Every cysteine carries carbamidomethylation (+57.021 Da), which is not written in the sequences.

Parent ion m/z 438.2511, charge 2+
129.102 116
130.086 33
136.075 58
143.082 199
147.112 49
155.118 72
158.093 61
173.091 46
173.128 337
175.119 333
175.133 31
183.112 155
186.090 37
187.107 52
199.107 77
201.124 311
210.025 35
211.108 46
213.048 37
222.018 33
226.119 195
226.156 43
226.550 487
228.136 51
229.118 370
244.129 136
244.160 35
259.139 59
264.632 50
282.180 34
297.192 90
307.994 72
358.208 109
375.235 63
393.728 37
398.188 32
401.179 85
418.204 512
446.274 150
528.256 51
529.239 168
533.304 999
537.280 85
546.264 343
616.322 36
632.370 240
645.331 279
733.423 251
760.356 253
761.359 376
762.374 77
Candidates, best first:
- AATVSAVTR [99%]
Modified residues: none; Formula: C36H66N12O13; Calculated monoisotopic mass: 874.4872 Da; Precursor mass error: +0.5 ppm; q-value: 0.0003; Measured neutral mass: 874.488 Da
Assignments:
129.102 116 ?
130.086 33 ?
136.075 58 ?
143.082 199 b(2)
147.112 49 ?
155.118 72 ?
158.093 61 y(1)-NH3
173.091 46 ?
173.128 337 ?
175.119 333 y(1)
175.133 31 ?
183.112 155 ?
186.090 37 ?
187.107 52 ?
199.107 77 ?
201.124 311 ?
210.025 35 ?
211.108 46 ?
213.048 37 ?
222.018 33 ?
226.119 195 b(3)-H2O
226.156 43 ?
226.550 487 ?
228.136 51 ?
229.118 370 ?
244.129 136 b(3)
244.160 35 ?
259.139 59 y(2)-NH3
264.632 50 ?
282.180 34 ?
297.192 90 ?
307.994 72 ?
358.208 109 y(3)-NH3
375.235 63 y(3)
393.728 37 y(8)-H2O++
398.188 32 ?
401.179 85 ?
418.204 512 ?
446.274 150 y(4)
528.256 51 ?
529.239 168 ?
533.304 999 y(5)
537.280 85 ?
546.264 343 ?
616.322 36 ?
632.370 240 y(6)
645.331 279 ?
733.423 251 y(7)
760.356 253 ?
761.359 376 ?
762.374 77 ?

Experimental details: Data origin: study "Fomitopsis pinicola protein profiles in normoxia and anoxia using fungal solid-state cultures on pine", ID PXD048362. The sample was prepared from Fomitopsis pinicola. Proteins were proteolysed with trypsin. Analysis was carried out on Orbitrap Exploris 480.